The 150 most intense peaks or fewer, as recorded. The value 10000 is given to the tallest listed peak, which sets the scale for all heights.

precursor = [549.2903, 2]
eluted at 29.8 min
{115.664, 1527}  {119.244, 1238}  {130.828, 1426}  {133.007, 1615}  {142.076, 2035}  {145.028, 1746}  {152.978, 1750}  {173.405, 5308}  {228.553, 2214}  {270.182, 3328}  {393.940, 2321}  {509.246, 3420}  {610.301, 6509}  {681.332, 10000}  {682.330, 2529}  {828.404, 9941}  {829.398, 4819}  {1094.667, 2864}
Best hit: GVLFATGGYGR
Reliability: good
Monoisotopic mass: 1096.5665 Da
Mass error: -0.5 ppm
Backbone bonds with an ion: 4 of 10
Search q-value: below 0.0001
Protein: Succinate dehydrogenase flavoprotein subunit (sdhA, A0A0D8FVX5)
Organism: Ferrimicrobium acidiphilum
Residues the ladder does not order: G1-L3, G7-R11
Peak labels: 509.246 [y5]; 610.301 [y6]; 681.332 [y7]; 828.404 [y8]; 270.182 [b3]; 682.330 [y7+i]

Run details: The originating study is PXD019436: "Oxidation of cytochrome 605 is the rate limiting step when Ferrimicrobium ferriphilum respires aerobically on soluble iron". Organism: Ferrimicrobium acidiphilum DSM 19497. Sample details: strain: DSM 19497; material: cells. For digestion, trypsin was used. Acquisition details: instrument Orbitrap Fusion, fragmentation HCD.